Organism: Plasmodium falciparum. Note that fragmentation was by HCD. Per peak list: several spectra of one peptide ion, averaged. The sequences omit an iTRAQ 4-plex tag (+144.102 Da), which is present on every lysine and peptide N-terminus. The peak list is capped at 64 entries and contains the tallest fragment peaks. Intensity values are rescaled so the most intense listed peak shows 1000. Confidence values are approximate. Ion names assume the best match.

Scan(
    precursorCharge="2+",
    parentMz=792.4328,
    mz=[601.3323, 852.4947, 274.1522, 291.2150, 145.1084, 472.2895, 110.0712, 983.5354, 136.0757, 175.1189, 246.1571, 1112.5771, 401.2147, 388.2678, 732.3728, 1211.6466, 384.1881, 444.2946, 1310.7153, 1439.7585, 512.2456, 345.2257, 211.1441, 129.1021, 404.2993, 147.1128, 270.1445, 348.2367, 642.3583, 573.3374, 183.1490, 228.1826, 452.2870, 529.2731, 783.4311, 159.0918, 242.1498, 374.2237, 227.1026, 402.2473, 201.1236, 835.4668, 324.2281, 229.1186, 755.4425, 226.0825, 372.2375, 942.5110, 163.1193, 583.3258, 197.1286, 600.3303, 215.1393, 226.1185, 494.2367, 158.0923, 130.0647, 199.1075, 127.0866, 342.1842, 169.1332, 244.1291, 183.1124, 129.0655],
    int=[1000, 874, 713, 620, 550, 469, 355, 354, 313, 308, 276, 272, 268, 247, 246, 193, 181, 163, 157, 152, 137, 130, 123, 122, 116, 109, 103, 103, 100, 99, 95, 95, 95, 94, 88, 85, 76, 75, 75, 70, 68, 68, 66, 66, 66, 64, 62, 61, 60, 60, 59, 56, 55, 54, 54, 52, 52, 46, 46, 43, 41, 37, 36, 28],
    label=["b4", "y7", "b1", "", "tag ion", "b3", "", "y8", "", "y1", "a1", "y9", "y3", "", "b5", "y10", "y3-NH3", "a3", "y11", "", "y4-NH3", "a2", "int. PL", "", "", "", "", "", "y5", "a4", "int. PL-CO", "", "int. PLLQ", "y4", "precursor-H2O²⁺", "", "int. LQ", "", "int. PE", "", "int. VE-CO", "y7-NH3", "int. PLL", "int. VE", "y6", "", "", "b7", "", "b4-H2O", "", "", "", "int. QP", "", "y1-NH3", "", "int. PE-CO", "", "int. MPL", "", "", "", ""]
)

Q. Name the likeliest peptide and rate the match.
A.
1. EVVEMPLLQPER | 0.99

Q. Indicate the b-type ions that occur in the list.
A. b1, b3, b4, b5 and b7.

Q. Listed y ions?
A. y1, y3, y4, y5, y6, y7, y8, y9, y10 and y11.

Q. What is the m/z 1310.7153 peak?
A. Ion y11 is the peak at m/z 1310.7153: the last 11 residues (VVEMPLLQPER), charge 1+.